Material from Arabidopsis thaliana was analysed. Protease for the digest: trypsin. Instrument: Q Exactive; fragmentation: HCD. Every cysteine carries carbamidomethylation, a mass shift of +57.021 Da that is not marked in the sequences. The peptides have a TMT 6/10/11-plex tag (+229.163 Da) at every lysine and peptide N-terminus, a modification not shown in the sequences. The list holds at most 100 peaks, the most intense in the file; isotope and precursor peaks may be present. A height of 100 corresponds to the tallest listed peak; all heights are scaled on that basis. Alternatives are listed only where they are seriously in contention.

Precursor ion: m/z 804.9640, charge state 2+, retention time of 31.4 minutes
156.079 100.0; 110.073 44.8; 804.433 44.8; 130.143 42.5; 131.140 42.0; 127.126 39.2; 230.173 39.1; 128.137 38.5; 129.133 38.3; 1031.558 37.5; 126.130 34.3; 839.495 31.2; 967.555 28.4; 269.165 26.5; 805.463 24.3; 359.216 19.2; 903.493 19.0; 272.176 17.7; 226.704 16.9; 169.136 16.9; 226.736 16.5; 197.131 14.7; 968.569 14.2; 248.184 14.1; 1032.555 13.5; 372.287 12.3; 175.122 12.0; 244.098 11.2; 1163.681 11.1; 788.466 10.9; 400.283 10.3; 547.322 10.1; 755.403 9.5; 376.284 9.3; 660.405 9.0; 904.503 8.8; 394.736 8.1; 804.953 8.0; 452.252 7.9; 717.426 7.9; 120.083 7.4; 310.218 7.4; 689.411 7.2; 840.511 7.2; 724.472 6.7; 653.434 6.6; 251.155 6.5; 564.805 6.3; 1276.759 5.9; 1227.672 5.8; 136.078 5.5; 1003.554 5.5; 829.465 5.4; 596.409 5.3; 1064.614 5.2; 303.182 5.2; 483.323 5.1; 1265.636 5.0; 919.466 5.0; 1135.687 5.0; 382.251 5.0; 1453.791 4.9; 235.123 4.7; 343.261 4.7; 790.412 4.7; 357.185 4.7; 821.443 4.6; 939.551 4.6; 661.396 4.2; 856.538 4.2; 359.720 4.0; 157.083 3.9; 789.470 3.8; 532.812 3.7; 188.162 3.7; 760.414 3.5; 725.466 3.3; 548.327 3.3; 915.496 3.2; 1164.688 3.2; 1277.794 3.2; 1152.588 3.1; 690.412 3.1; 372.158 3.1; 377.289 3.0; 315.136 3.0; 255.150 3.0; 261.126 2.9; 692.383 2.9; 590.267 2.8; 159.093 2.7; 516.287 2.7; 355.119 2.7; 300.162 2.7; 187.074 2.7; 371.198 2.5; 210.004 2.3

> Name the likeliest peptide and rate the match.
GIM[Oxidation]LGADQPVILH
Certainty: 0.99

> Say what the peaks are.
* 110.073 = imm(H)
* 126.130 = reporter ion
* 127.126 = reporter ion
* 128.137 = reporter ion
* 129.133 = reporter ion
* 130.143 = reporter ion
* 131.140 = reporter ion
* 156.079 = y1
* 157.083 = y1 iso1
* 230.173 = whole tag
* 244.098 = internal-GAD
* 251.155 = y2-H2O
* 269.165 = y2
* 310.218 = internal-PVI
* 315.136 = internal-ADQ
* 357.185 = internal-LGAD
* 372.158 = internal-GADQ
* 372.287 = a2
* 382.251 = y3
* 400.283 = b2
* 483.323 = b3-CH4SO
* 547.322 = b3
* 548.327 = b3 iso1
* 596.409 = b4-CH4SO
* 653.434 = b5-CH4SO
* 660.405 = b4
* 689.411 = y6-NH3
* 690.412 = y6-NH3 iso1
* 717.426 = b5
* 724.472 = b6-CH4SO
* 725.466 = b6-CH4SO iso1
* 788.466 = b6
* 789.470 = b6 iso1
* 804.953 = prec++
* 839.495 = b7-CH4SO
* 840.511 = b7-CH4SO iso1
* 903.493 = b7
* 904.503 = b7 iso1
* 967.555 = b8-CH4SO
* 968.569 = b8-CH4SO iso1
* 1003.554 = a8
* 1031.558 = b8
* 1032.555 = b8 iso1
* 1064.614 = b9-CH4SO
* 1163.681 = b10-CH4SO
* 1164.688 = b10-CH4SO iso1
* 1227.672 = b10
* 1276.759 = b11-CH4SO

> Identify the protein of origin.
Malate dehydrogenase 1, cytoplasmic (MDH1, P93819), residues 28 to 40 (other genes whose proteins hold it: 6).

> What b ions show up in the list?
b2, b3, b4, b5, b6, b7, b8 and b10.

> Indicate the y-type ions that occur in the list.
y1, y2 and y3.

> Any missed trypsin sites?
It has none.